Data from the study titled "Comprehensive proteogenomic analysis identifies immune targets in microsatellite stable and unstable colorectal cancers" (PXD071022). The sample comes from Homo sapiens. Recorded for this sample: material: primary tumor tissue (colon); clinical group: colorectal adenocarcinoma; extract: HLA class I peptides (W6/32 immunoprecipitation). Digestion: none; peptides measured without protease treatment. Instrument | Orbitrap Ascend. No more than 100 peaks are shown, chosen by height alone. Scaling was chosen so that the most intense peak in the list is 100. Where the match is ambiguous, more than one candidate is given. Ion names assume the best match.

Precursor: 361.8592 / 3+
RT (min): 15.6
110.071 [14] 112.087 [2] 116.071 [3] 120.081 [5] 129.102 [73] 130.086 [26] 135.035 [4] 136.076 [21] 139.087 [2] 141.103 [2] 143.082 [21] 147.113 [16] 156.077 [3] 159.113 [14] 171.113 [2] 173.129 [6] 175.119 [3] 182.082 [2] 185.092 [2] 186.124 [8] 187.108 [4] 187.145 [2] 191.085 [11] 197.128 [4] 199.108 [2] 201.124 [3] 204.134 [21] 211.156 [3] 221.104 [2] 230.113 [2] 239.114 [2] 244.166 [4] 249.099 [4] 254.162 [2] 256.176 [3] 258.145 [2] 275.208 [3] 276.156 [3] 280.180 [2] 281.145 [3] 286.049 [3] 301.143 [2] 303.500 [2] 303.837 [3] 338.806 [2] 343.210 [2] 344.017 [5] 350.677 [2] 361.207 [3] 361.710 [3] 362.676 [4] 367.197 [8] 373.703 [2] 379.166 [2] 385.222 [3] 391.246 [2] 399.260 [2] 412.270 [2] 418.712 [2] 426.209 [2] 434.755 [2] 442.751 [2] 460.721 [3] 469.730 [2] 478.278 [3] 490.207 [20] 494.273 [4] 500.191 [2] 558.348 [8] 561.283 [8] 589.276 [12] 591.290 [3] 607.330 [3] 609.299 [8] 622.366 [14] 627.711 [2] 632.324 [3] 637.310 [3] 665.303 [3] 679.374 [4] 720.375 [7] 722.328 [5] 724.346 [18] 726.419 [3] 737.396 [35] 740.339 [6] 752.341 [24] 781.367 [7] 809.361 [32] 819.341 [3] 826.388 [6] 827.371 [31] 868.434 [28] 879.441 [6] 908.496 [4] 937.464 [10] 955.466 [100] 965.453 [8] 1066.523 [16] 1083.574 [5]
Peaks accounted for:
112.087  immonium R-NH3
129.102  y1-H2O
130.086  y1-NH3
136.076  immonium Y
147.113  y1
186.124  y2-H2O
187.108  y2-NH3
199.108  b2-NH3
204.134  y2
301.143  b5-NH3++
350.677  b6-NH3++
367.197  y3
426.209  y7-NH3++
460.721  b8-NH3++
469.730  y8-NH3++
490.207  internal SMDR
622.366  y5
720.375  y6-NH3
737.396  y6
868.434  y7
937.464  b8
955.466  y8
Top hit: KSMDRVYGK - 99%
PTMs: none
Molecular formula: C46H78N14O14S
Monoisotopic mass: 1082.5543 Da
Backbone bonds with an ion: 7 of 8
Species: Homo sapiens
Neutral mass: 1082.556 Da
Stretches of unproven order: R5-V6